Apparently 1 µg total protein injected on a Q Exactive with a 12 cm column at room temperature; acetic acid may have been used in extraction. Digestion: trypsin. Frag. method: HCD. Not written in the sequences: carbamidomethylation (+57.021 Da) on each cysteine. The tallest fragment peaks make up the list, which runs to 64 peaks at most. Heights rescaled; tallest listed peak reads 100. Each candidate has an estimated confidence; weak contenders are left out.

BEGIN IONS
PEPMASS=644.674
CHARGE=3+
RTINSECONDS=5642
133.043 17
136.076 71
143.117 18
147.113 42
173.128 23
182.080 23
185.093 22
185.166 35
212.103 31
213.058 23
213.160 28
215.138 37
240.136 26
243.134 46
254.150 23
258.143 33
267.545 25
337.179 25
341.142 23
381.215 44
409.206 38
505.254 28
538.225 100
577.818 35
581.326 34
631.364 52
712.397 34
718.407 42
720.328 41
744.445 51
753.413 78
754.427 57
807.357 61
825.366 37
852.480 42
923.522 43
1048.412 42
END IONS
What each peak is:
147.113	y1 +K
381.215	y3 +FS
581.326	y5 +SI
753.413	y7 +TA
852.480	y8 +V
923.522	y9 +A
754.427	y15(2+)
538.225	b5
825.366	b8 +ISS
505.254	b10(2+) +LA
720.328	b7-18
807.357	b8-18
Leading candidate: HDDGLISSLAAVTASIFSK (prob. 0.99)
Explained intensity: 42%